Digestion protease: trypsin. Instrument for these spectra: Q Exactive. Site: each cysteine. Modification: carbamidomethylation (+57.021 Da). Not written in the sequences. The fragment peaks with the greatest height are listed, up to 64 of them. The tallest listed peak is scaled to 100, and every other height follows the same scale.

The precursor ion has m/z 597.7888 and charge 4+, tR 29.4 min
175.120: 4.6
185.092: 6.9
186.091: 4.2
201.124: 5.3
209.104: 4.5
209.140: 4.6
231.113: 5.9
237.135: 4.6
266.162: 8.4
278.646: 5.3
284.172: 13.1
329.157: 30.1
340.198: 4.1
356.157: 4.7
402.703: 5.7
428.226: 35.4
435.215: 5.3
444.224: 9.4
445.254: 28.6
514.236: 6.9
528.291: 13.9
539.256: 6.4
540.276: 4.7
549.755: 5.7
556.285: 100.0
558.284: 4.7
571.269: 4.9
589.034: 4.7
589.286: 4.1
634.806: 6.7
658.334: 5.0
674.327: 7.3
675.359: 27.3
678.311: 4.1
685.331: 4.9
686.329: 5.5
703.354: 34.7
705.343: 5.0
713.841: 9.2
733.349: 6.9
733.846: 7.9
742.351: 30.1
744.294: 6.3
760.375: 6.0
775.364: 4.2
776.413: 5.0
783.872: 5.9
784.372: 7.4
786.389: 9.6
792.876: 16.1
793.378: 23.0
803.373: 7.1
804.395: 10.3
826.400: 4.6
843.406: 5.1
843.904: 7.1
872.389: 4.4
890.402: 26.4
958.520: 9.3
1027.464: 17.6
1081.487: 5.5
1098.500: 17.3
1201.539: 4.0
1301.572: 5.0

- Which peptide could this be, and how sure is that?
  RGDVQFTTGGTGIAHSEFNEHK
Probability correct: 99%
Alternative assignments: -

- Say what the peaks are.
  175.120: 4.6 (?)
185.092: 6.9 (?)
186.091: 4.2 (?)
201.124: 5.3 (?)
209.104: 4.5 (internal AH)
209.140: 4.6 (?)
231.113: 5.9 (?)
237.135: 4.6 (?)
266.162: 8.4 (y2-H2O)
278.646: 5.3 (b5++)
284.172: 13.1 (y2)
329.157: 30.1 (b3)
340.198: 4.1 (?)
356.157: 4.7 (?)
402.703: 5.7 (b7++)
428.226: 35.4 (b4)
435.215: 5.3 (?)
444.224: 9.4 (b8-H2O++)
445.254: 28.6 (?)
514.236: 6.9 (y8++)
528.291: 13.9 (a5)
539.256: 6.4 (b5-NH3)
540.276: 4.7 (?)
549.755: 5.7 (y9++)
556.285: 100.0 (b5)
558.284: 4.7 (?)
571.269: 4.9 (?)
589.034: 4.7 (?)
589.286: 4.1 (b12++)
634.806: 6.7 (y11++)
658.334: 5.0 (?)
674.327: 7.3 (y5)
675.359: 27.3 (a6)
678.311: 4.1 (?)
685.331: 4.9 (y12++)
686.329: 5.5 (b6-NH3)
703.354: 34.7 (b6)
705.343: 5.0 (?)
713.841: 9.2 (y13++)
733.349: 6.9 (y14-H2O++)
733.846: 7.9 (y14-NH3++)
742.351: 30.1 (y14++)
744.294: 6.3 (?)
760.375: 6.0 (?)
775.364: 4.2 (?)
776.413: 5.0 (?)
783.872: 5.9 (y15-H2O++)
784.372: 7.4 (y15-H2O++ iso1)
786.389: 9.6 (b7-H2O)
792.876: 16.1 (y15++)
793.378: 23.0 (y15++ iso1)
803.373: 7.1 (y6)
804.395: 10.3 (b7)
826.400: 4.6 (?)
843.406: 5.1 (y16++)
843.904: 7.1 (y16++ iso1)
872.389: 4.4 (y7-H2O)
890.402: 26.4 (y7)
958.520: 9.3 (?)
1027.464: 17.6 (y8)
1081.487: 5.5 (?)
1098.500: 17.3 (y9)
1201.539: 4.0 (?)
1301.572: 5.0 (?)

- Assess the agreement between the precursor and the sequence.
  A theoretical m/z of 597.7886 puts the error at +0.3 ppm.

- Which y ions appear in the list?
  y2, y5, y6, y7, y8, y9, y11, y12, y13, y14, y15 and y16.

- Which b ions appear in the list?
  b3, b4, b5, b6, b7 and b12.

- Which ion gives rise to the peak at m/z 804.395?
  Assignment for m/z 804.395: b7, i.e. the first 7 residues (RGDVQFT), charge 1+.